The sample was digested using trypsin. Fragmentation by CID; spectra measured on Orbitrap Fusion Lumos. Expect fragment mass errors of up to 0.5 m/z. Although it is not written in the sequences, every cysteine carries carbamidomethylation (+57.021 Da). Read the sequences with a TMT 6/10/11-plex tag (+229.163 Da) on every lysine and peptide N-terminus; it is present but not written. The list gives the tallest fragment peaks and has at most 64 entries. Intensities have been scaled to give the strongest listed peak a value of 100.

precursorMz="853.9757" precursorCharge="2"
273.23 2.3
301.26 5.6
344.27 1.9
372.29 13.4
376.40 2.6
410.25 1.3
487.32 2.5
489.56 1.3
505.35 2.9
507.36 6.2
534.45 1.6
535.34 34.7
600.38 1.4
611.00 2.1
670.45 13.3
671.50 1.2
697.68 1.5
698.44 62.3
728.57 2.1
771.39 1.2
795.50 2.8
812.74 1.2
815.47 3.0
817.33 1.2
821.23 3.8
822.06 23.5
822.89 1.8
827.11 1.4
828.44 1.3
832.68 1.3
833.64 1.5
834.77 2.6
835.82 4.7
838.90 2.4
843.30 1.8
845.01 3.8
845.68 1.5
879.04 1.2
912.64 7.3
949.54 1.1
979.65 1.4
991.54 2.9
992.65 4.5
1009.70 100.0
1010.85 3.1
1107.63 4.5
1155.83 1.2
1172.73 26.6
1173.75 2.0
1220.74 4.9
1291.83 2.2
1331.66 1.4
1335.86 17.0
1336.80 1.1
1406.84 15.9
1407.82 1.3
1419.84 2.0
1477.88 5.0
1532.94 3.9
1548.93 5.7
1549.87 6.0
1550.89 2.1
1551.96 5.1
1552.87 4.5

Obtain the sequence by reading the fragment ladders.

The precursor, m/z 853.9757 with charge state 2+, has neutral mass 1705.937 Da.

y ladder (C-terminus first), start = water + proton (19.018):
y? 487.32: +468.30 = an open gap
y? 728.57: +241.25 = a gap that may be L/I + Q (this step gives no order)
y? 815.47: +86.90 = S
y? 912.64: +97.17 = P
y? 1009.70: +97.06 = P
y? 1172.73: +163.03 = Y
y? 1335.86: +163.13 = Y
y? 1406.84: +70.98 = A
Subtract the last y ion from the whole peptide (MH+): 300.10 = A with the terminal +229.16

The b-ion series, read from the N-terminus, with a start of 1.007 (one proton):
b1 301.26: +300.25 = A with the terminal +229.16
b2 372.29: +71.03 = A
b3 535.34: +163.05 = Y
b4 698.44: +163.10 = Y
b5 795.50: +97.06 = P
b? 1107.63: +312.13 = a gap consistent with R + R
b? 1220.74: +113.11 = L/I
b? 1291.83: +71.09 = A
b? 1419.84: +128.01 = Q
b? 1532.94: +113.10 = L/I
The last b ion falls 155.99 short of MH+ minus water, which corresponds to R

b 1107.63 plus y 728.57 differs from the neutral mass plus two protons by 128.25 = Q

The spectrum matches AAYYPPSQIAQLR, whose calculated mass is 1705.935 Da. These steps cannot tell L from I.

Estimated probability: 99%
Fragment ions: {"a1": 273.23, "b1": 301.26, "b2": 372.29, "y4": 487.32, "y9²⁺": 505.35, "a3": 507.36, "b3": 535.34, "a4": 670.45, "b4": 698.44, "y6": 728.57, "b5": 795.50, "y7": 815.47, "parent-H2O²⁺": 845.01, "y8": 912.64, "y9-NH3": 992.65, "y9": 1009.70, "y9 13C": 1010.85, "b8": 1107.63, "y10": 1172.73, "y10 13C": 1173.75, "b9": 1220.74, "b10": 1291.83, "y11": 1335.86, "y11 13C": 1336.80, "y12": 1406.84, "y12 13C": 1407.82, "b11": 1419.84, "b12": 1532.94}